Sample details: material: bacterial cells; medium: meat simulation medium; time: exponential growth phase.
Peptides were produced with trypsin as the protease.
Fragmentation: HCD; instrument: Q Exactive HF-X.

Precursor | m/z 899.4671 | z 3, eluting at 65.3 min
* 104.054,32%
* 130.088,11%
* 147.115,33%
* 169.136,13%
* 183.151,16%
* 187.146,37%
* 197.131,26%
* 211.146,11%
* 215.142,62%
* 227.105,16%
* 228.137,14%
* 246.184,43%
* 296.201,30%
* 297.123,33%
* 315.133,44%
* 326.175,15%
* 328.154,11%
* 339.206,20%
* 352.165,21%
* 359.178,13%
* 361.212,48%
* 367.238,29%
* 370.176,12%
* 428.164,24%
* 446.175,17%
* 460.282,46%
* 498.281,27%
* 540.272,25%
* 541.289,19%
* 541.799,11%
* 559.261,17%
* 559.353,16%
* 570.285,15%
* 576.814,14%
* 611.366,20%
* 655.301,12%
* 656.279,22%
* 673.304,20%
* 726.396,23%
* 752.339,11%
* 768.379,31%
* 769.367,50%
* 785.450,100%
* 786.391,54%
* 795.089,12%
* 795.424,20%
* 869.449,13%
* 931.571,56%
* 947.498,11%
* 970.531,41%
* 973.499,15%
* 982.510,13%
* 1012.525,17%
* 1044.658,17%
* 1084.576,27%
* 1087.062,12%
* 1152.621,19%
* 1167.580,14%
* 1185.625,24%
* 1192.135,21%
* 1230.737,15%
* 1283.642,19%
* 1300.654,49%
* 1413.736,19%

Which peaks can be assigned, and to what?
y1 147.115, y2 246.184, y3 361.212, y4 460.282, y5 559.353, y7 785.450, y9 970.531, y10 1084.576, y11 1185.625, y12 1300.654, y13 1413.736, b3 315.133, b4 446.175, b5 559.261, b6 673.304, b7 786.391, b9 982.510, b11 1152.621, y1-NH3 130.088, y18-NH3 2+ 947.498, b3-H2O 297.123, b4-H2O 428.164, b6-H2O 655.301, b6-NH3 656.279, b7-H2O 768.379, b7-NH3 769.367, internal PV-CO 169.136, internal IP-CO 183.151, internal PV 197.131, internal IP 211.146, internal PE 227.105, internal LN 228.137, internal PVV 296.201, internal PEV 326.175, internal NML 359.178, internal PVVA 367.238, internal PVVAM 498.281, internal PEVVD 540.272, internal PVVAMI 611.366, Imm-M 104.054

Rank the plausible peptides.
* EANMLNIPVVAMIDTNANPEVVDVK [99%]

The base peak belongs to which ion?
The peak at m/z 785.450 is assigned to y7, which represents the last 7 residues (PEVVDVK), charge 1+.

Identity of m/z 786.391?
The ion observed at m/z 786.391 is b7. It represents the first 7 residues (EANMLNI), charge 1+.

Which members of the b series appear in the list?
b3, b4, b5, b6, b7, b9 and b11.